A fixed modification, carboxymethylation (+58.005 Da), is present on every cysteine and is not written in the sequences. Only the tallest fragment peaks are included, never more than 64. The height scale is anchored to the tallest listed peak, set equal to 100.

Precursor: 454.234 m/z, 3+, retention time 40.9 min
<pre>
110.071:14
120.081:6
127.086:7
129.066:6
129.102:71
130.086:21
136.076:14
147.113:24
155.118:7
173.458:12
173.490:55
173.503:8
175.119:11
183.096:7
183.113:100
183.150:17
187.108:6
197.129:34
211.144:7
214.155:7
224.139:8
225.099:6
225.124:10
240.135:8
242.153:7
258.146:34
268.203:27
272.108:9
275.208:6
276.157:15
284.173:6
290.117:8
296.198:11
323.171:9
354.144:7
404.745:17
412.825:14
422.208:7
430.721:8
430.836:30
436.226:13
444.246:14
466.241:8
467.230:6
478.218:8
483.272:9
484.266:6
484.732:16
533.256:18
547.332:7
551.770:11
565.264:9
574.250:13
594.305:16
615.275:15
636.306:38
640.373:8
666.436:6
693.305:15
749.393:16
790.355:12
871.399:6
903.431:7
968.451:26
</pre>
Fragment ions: y(1) +K = 147.11 | y(2) +K = 275.21 | y(3) +C = 436.23 | y(4) +E = 565.26 | y(5) +A = 636.31 | y(6) +L = 749.39 | b(2) +QL = 242.15 | y(1)-H2O = 129.10 | y(1)-NH3 = 130.09 | y(7)-NH3²⁺ = 430.72 | y(9)-NH3²⁺ = 551.77 | b(2)-H2O = 224.14 | b(2)-NH3 = 225.12 | b(4)-H2O = 466.24 | b(4)-NH3 = 467.23 | b(5)-H2O = 594.31 | a(2) = 214.16
Interpretation: QLQNQLAECKK (99%)
Theoretical neutral mass: 1359.6816 Da | Backbone bonds with an ion: 7 of 10 | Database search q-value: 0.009 | Species: Homo sapiens | Measured neutral mass: 1359.680 Da

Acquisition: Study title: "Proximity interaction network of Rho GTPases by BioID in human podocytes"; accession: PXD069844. Sampled organism(s): Homo sapiens. The enzyme used for digestion was trypsin. Mass spectrometer: Orbitrap Fusion.